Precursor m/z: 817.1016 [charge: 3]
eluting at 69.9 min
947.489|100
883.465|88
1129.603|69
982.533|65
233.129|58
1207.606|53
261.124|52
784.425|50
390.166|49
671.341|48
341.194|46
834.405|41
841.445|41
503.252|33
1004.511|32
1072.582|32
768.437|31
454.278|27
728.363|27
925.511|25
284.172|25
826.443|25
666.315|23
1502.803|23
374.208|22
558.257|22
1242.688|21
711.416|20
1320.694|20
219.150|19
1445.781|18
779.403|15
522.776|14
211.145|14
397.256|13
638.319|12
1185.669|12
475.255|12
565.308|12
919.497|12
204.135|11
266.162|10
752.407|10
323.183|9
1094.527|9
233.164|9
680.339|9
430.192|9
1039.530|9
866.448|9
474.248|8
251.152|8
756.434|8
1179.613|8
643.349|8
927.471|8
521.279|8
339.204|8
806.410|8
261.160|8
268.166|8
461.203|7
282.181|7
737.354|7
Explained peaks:
* 204.135 = y1
* 341.194 = y2
* 454.278 = y3
* 768.437 = y6
* 883.465 = y7
* 982.533 = y8
* 1129.603 = y9
* 565.308 = y9++
* 1242.688 = y10
* 1502.803 = y12
* 779.403 = y19+++
* 211.145 = b2
* 282.181 = b3
* 671.341 = b6
* 784.425 = b7
* 947.489 = b8
* 1207.606 = b10
* 1320.694 = b11
* 323.183 = y2-H2O
* 643.349 = a6
* 756.434 = a7
* 919.497 = a8
* 1179.613 = a10
* 233.129 = PY-CO internal
* 233.164 = LF-CO internal
* 251.152 = LH internal
* 261.124 = PY internal
* 261.160 = LF internal
* 374.208 = IYP internal
* 390.166 = PYE internal
* 430.192 = DSNI internal
* 461.203 = APYE internal
* 475.255 = LFVD internal
* 503.252 = PYEI internal
* 521.279 = PYLF internal
* 558.257 = PAPYE internal
* 666.315 = PYEIY internal
Rank 1: IPAPYEIYPYLFVDSNILHK(+57.02)
Reliability: tentative, 45%
Alternatives: IPAPYEIYPYLFVDSNILH(+57.02)K (doubtful, 20%); IPAPYEIYPYLFVD(+57.02)SNILHK (doubtful, 5%); other (doubtful, 30%)
Positional isomers that this scan does not fully resolve.

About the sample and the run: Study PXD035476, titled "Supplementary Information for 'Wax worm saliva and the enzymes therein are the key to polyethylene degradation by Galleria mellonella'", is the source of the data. The origin of the sample is Galleria mellonella. Recorded for this sample: material: saliva; time: larva; medium: beeswax. Protease for the digest: trypsin. The data come from Q Exactive HF.